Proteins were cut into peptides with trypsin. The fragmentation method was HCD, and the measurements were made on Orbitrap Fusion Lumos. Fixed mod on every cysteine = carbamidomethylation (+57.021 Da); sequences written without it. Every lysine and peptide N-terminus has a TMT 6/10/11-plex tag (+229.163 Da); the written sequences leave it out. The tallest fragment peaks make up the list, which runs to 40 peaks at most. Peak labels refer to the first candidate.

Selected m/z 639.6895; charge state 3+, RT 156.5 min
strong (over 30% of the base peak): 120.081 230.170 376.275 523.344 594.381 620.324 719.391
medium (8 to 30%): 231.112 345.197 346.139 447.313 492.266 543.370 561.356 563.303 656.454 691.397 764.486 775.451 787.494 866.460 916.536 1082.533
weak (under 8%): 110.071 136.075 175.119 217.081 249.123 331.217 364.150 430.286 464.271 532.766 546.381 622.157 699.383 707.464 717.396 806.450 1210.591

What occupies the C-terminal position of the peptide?
K, that is, lysine.

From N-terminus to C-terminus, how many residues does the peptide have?
A total of 14 residues.

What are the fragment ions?
376.28,y1
523.34,y2
594.38,y3
707.46,y4
764.49,y5
345.20,b1
492.27,b2
563.30,b3
620.32,b4
719.39,b5
866.46,b6
1082.53,b8
1210.59,b10
464.27,a2
691.40,a5
217.08,internal TD
231.11,internal FT-H2O
249.12,internal FT
346.14,internal FTD-H2O
364.15,internal FTD
120.08,F immonium
230.17,intact tag

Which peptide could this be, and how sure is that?
DFAGVFTDAGLAFK, 99%